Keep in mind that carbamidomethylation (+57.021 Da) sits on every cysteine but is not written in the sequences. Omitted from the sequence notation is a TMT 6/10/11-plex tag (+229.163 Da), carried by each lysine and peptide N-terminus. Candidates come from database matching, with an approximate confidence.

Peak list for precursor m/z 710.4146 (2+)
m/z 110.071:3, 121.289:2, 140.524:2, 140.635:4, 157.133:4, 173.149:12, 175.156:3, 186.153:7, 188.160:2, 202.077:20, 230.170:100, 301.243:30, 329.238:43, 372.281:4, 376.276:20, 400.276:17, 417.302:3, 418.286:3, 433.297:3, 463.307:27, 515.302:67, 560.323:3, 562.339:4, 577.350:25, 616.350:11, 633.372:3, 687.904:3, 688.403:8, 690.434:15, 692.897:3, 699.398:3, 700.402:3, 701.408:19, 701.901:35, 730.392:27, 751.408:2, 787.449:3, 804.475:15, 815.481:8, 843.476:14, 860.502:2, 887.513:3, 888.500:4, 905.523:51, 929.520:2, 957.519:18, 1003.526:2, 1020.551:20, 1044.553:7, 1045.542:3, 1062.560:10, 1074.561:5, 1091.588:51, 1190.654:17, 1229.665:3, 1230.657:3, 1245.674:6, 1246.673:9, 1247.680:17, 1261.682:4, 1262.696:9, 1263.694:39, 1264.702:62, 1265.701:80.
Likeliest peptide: VADTNLNSK
ID confidence: very high, 99%
Formula: C55[13C]8H108N14[15N]2O20; Error: +0.8 ppm; Measured neutral mass: 1418.815 Da; Residues whose order the peaks leave open: none
Peak identities: 230.17 tag ion; 301.24 a1; 329.24 b1; 372.28 a2; 376.28 y1; 400.28 b2; 463.31 y2; 515.30 b3; 560.32 y3-NH3; 577.35 y3; 616.35 b4; 690.43 y4; 701.41 prec-H2O++; 701.90 prec-NH3++; 730.39 b5; 787.45 y5-NH3; 804.48 y5; 815.48 a6; 843.48 b6; 887.51 y6-H2O; 888.50 y6-NH3; 905.52 y6; 929.52 a7; 957.52 b7; 1003.53 y7-NH3; 1020.55 y7; 1044.55 b8; 1074.56 y8-NH3; 1091.59 y8

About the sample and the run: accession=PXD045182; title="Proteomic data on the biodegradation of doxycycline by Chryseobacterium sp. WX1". Organism(s): Chryseobacterium sp. P567. Sample details: strain: WX1; material: cells; time: 24 h; medium: doxycycline degradation medium. The peptides come from proteins digested with trypsin. MS/MS on Orbitrap Exploris 480, fragmentation by HCD.